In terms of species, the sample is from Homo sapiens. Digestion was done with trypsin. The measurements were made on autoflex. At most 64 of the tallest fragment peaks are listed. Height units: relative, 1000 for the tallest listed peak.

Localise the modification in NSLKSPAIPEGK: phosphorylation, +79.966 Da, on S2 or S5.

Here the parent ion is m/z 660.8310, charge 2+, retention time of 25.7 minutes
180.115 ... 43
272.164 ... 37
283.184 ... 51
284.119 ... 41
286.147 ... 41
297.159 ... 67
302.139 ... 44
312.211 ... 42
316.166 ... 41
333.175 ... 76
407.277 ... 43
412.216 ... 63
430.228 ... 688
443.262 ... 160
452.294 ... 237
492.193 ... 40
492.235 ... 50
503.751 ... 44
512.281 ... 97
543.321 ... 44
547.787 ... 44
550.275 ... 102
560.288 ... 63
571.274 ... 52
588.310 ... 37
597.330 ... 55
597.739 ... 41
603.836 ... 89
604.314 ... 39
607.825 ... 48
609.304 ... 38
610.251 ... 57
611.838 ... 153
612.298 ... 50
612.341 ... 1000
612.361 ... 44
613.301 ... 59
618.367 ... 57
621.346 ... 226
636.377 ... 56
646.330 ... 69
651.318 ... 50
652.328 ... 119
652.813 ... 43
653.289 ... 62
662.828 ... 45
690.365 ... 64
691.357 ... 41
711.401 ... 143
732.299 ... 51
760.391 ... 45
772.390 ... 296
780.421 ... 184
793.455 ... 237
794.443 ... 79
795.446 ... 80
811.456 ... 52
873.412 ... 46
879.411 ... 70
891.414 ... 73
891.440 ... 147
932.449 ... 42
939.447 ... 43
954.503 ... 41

b4 at 443.262, y9^2 at 503.751 and y10^2 at 560.288 can be explained by S5 but not by S2. It sits on S5: NSLKS[Phospho]PAIPEGK.

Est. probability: 99%
Peak assignments: 333.18 y3, 430.23 y4, 543.32 y5, 711.40 y7, 503.75 y9^2, 560.29 y10^2, 443.26 b4, 610.25 b5, 891.44 b8, 412.22 y4-H2O, 597.33 y6-NH3, 780.42 y8-H3PO4, 297.16 b3-H2O, 512.28 b5-H3PO4, 793.46 b8-H3PO4, 873.41 b8-H2O, 611.84 p-H3PO4^2, 652.33 p-NH3^2